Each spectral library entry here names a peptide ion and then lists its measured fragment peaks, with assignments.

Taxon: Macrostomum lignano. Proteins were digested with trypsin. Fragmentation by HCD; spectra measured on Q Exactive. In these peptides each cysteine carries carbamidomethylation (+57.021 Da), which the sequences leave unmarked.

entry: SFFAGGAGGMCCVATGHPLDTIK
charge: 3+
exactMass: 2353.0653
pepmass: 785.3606
peak_mz: [101.072, 102.055, 103.055, 104.053, 110.072, 120.081, 127.087, 129.066, 129.103, 130.087, 132.077, 133.044, 136.076, 141.066, 147.113, 159.077, 159.092, 162.091, 166.086, 169.097, 169.134, 175.090, 175.119, 183.149, 185.092, 185.128, 185.165, 186.087, 187.087, 187.144, 191.118, 197.129, 199.108, 200.139, 201.123, 203.085, 207.113, 211.144, 213.160, 215.139, 219.113, 226.082, 226.119, 227.102, 228.134, 229.118, 229.129, 230.114, 234.145, 235.108, 242.149, 243.109, 243.133, 244.093, 258.124, 259.092, 263.139, 267.149, 268.165, 274.120, 276.134, 277.118, 284.124, 288.135, 294.074, 306.159, 319.197, 326.171, 332.128, 337.152, 355.172, 356.193, 361.244, 382.176, 413.240, 427.225, 457.240, 556.308, 686.409, 728.338, 735.369, 736.354, 752.413, 830.410, 836.416, 858.900, 859.397, 867.458, 880.486, 949.497, 951.439, 981.540, 995.498, 1044.514, 1052.577, 1109.528, 1151.639, 1214.616, 1240.570, 1311.666]
intensity: [73, 50, 39, 49, 146, 999, 94, 39, 329, 91, 44, 104, 236, 42, 143, 37, 192, 39, 44, 64, 45, 98, 88, 44, 46, 50, 71, 74, 62, 49, 108, 40, 39, 36, 38, 73, 545, 46, 53, 67, 116, 55, 43, 39, 58, 35, 35, 36, 97, 337, 38, 168, 35, 36, 46, 34, 66, 46, 35, 34, 39, 45, 39, 37, 43, 50, 43, 48, 78, 68, 45, 82, 57, 120, 97, 54, 41, 50, 256, 34, 58, 42, 38, 79, 70, 34, 44, 36, 56, 43, 37, 86, 58, 171, 125, 45, 38, 46, 42, 47]
ion: [null, null, null, "imm M", "imm H", "imm F", null, null, "y1-H2O", "y1-NH3", null, "imm C(cam)", null, null, "y1", null, null, null, null, null, null, null, null, null, null, null, null, "internal-AGG", null, null, null, null, null, null, null, null, "a2", null, null, null, null, null, null, null, null, null, null, "internal-ATG", null, "b2", null, "internal-GGAG", null, null, null, null, null, null, null, null, "internal-FAG", null, null, null, null, null, null, "internal-PLD", null, null, null, null, "y3", "b3", null, null, null, null, "y6", null, null, "y13^2", null, null, null, "y16^2", "y16^2+i", null, "y8", null, "y19^2", "y9", null, null, "y10", null, "y11", null, null, "y12"]
Confidence: firm

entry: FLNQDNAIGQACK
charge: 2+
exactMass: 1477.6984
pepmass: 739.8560
peak_mz: [101.072, 103.055, 110.072, 115.087, 120.081, 129.103, 130.086, 132.077, 133.043, 136.076, 141.102, 143.118, 147.113, 155.081, 169.097, 169.134, 171.113, 173.129, 175.119, 178.053, 185.128, 186.087, 192.102, 197.129, 198.087, 201.123, 203.103, 209.313, 209.325, 212.103, 215.140, 216.098, 219.113, 226.082, 226.119, 228.135, 229.118, 230.077, 231.098, 232.075, 233.128, 233.165, 237.123, 240.098, 240.134, 243.109, 243.134, 244.093, 249.160, 251.103, 257.124, 258.144, 261.123, 261.160, 274.122, 276.064, 277.155, 289.133, 289.154, 294.076, 299.171, 301.114, 307.143, 323.098, 334.176, 341.110, 341.219, 358.136, 359.156, 375.203, 378.181, 392.229, 407.160, 412.146, 417.155, 419.264, 428.178, 447.260, 464.214, 489.213, 492.245, 506.240, 508.179, 509.163, 526.189, 543.215, 546.233, 563.261, 607.321, 608.322, 676.346, 747.384, 861.427, 976.452, 988.014, 1017.521, 1087.482, 1104.503, 1201.526, 1218.552]
intensity: [126, 39, 70, 31, 999, 237, 95, 137, 74, 410, 32, 54, 143, 31, 32, 176, 82, 30, 75, 53, 32, 58, 49, 77, 49, 47, 43, 280, 120, 52, 83, 48, 36, 95, 33, 84, 36, 42, 58, 58, 49, 668, 50, 42, 61, 140, 38, 38, 57, 32, 51, 35, 50, 212, 75, 40, 32, 55, 67, 272, 42, 59, 309, 32, 342, 62, 71, 64, 62, 72, 253, 30, 69, 35, 40, 38, 49, 34, 62, 67, 50, 58, 42, 31, 56, 55, 54, 639, 49, 56, 236, 107, 141, 157, 48, 58, 53, 39, 30, 83]
ion: ["imm Q", null, null, null, "imm F", "y1-H2O", "y1-NH3", null, "imm C(cam)", null, null, "internal-IG-CO", "y1", null, null, null, "internal-IG", null, null, null, "internal-AI", "internal-NA", null, null, null, null, null, null, null, null, null, "internal-QD-CO", null, null, null, "internal-LN", null, "internal-DN", null, "internal-AC", null, "a2", null, null, null, "internal-NQ", null, "internal-QD", null, null, "internal-GQA", null, null, "b2", null, null, null, "y2-H2O", null, null, "internal-NAI", "internal-DNA", "y2", null, null, null, null, "internal-NQD", null, "b3", "y3", null, null, null, "internal-GQAC", null, null, null, null, "y4-NH3", null, "y4", null, null, null, null, "y5-NH3", "y5", null, null, "y6", "y7", "y8", "y9", null, null, "y10-NH3", "y10", "y11-NH3", "y11"]
Confidence: firm

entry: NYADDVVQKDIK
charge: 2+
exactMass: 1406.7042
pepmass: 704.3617
peak_mz: [101.072, 102.055, 103.022, 104.053, 104.071, 104.108, 110.072, 115.087, 120.081, 122.081, 129.066, 129.102, 130.086, 134.994, 136.076, 141.066, 143.082, 143.118, 145.097, 146.060, 147.113, 155.082, 159.077, 167.020, 169.097, 169.134, 171.113, 173.092, 173.129, 174.076, 175.119, 177.004, 184.073, 187.071, 187.108, 188.038, 191.082, 195.014, 197.128, 200.140, 201.087, 201.124, 207.015, 207.113, 209.031, 209.238, 210.025, 215.139, 225.025, 226.119, 227.041, 228.134, 233.092, 235.108, 239.150, 240.134, 242.187, 244.129, 250.119, 251.150, 257.161, 258.109, 260.197, 261.087, 278.114, 302.099, 327.038, 330.129, 332.125, 349.151, 359.010, 359.193, 372.186, 375.224, 380.193, 401.167, 429.197, 471.258, 503.319, 526.276, 565.807, 579.207, 613.365, 614.352, 631.379, 640.378, 686.246, 730.447, 743.443, 800.380, 829.516, 855.420, 864.401, 871.417, 944.544, 984.499, 1051.546, 1059.569, 1130.607, 1148.520]
intensity: [81, 88, 73, 40, 50, 175, 102, 71, 131, 234, 37, 404, 145, 216, 514, 36, 48, 42, 41, 96, 300, 40, 56, 159, 41, 42, 50, 61, 47, 51, 175, 130, 263, 45, 50, 35, 53, 42, 53, 58, 63, 113, 42, 63, 130, 142, 96, 89, 181, 70, 52, 85, 183, 38, 49, 155, 38, 47, 999, 38, 50, 35, 289, 82, 379, 60, 75, 48, 74, 160, 49, 35, 50, 77, 50, 59, 37, 35, 116, 40, 54, 37, 42, 41, 97, 282, 39, 152, 36, 52, 75, 60, 42, 88, 88, 38, 115, 174, 268, 55]
ion: ["imm Q", null, null, null, null, null, null, null, null, null, null, "y1-H2O", "y1-NH3", null, "imm Y", null, null, null, null, null, "y1", null, null, null, null, null, null, null, null, null, null, null, null, null, null, null, null, null, null, null, null, null, null, null, null, null, null, null, null, null, null, null, null, null, null, null, "y2-H2O", null, "a2", null, null, null, "y2", "b2-NH3", "b2", "internal-ADD", null, "internal-DDV", "b3-NH3", "b3", null, null, "internal-QKD", "y3", null, "internal-ADDV", "internal-DDVV", "internal-VQKD", "y4", null, "y10^2", "b5", "y5-H2O", "y5-NH3", "y5", null, null, "y6", null, null, "y7", null, null, null, "y8", null, null, "y9", "y10", "b10"]
Confidence: firm

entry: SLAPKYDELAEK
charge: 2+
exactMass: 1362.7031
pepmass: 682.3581
peak_mz: [101.071, 102.056, 110.072, 115.087, 120.081, 128.107, 129.066, 129.102, 130.087, 133.043, 136.076, 141.102, 143.118, 147.076, 147.113, 157.097, 157.133, 159.076, 159.091, 160.042, 169.098, 169.133, 171.076, 171.113, 173.092, 173.129, 175.119, 178.054, 179.049, 181.097, 183.112, 183.149, 185.092, 185.129, 187.107, 195.113, 199.108, 199.181, 200.139, 201.087, 201.124, 213.087, 214.118, 215.139, 216.098, 217.118, 217.137, 218.150, 226.118, 226.155, 227.103, 227.139, 228.134, 230.114, 235.107, 240.098, 240.135, 243.134, 245.077, 247.143, 254.120, 254.150, 258.145, 272.161, 276.156, 283.141, 297.192, 300.155, 315.167, 342.202, 347.193, 372.189, 389.219, 392.180, 408.139, 455.225, 460.274, 498.258, 499.232, 504.244, 517.535, 546.783, 547.243, 575.280, 582.300, 589.321, 633.286, 649.320, 704.335, 746.372, 752.283, 799.400, 817.411, 849.400, 867.412, 888.445, 904.440, 946.449, 995.497, 1092.560]
intensity: [51, 61, 90, 42, 81, 19, 19, 686, 226, 33, 145, 101, 61, 22, 267, 19, 44, 29, 22, 21, 63, 41, 50, 49, 27, 999, 68, 23, 27, 23, 27, 29, 31, 50, 23, 20, 24, 97, 22, 40, 693, 28, 35, 22, 21, 23, 27, 24, 44, 284, 29, 24, 19, 23, 26, 43, 59, 23, 19, 25, 19, 28, 153, 79, 133, 19, 42, 18, 27, 32, 110, 20, 25, 35, 32, 19, 48, 74, 20, 45, 19, 293, 20, 21, 54, 68, 42, 19, 51, 58, 39, 19, 89, 20, 163, 19, 49, 52, 45, 116]
ion: [null, "imm E", null, null, null, null, null, "y1-H2O", "y1-NH3", null, "imm Y", "internal-AP-CO", null, null, "y1", null, "internal-LA-CO", null, null, null, "internal-AP", null, null, null, "internal-AE-CO", "a2", null, null, null, null, "b2-H2O", null, null, "internal-LA", null, null, null, null, null, "internal-AE", "b2", null, null, "internal-EL-CO", null, null, null, null, null, "internal-PK", null, null, null, null, null, null, null, "internal-EL", "internal-DE", null, null, "b3-H2O", "y2-H2O", "b3", "y2", null, "internal-APK", null, null, null, "y3", null, "internal-PKY", null, "internal-YDE", null, "y4", "y8^2", null, "internal-PKYD", null, "y9^2", null, null, "y10^2", "y5", "internal-PKYDE", null, null, "internal-PKYDEL", null, null, null, "y7-H2O", "y7", null, "b8", null, "y8", "y9"]
Confidence: firm

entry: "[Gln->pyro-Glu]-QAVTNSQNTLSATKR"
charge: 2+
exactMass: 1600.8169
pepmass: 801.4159
peak_mz: [110.072, 127.462, 129.102, 136.076, 151.223, 153.066, 175.119, 198.087, 199.071, 201.123, 211.436, 211.451, 211.460, 211.469, 211.477, 212.291, 216.098, 240.782, 246.400, 254.151, 282.145, 303.128, 355.196, 365.181, 383.192, 404.260, 457.275, 474.273, 475.299, 528.315, 562.330, 566.254, 584.268, 609.371, 627.382, 675.414, 776.458, 886.418, 890.504, 1018.560, 1105.592]
intensity: [99, 82, 392, 132, 80, 80, 673, 94, 102, 182, 564, 999, 460, 275, 190, 80, 386, 94, 78, 190, 224, 110, 96, 304, 328, 128, 123, 92, 180, 139, 474, 119, 128, 124, 195, 162, 218, 112, 355, 168, 274]
ion: [null, null, null, null, null, null, "y1", "internal-TN-H2O", null, "internal-VT", null, null, null, null, null, null, "internal-TN", null, null, "a3", "b3", "internal-TNS", "a4", "b4-H2O", "b4", "y3", null, null, "y4", null, "y5", "b6-H2O", "b6", null, null, "y6", "y7", null, "y8", "y9", "y10"]
Confidence: firm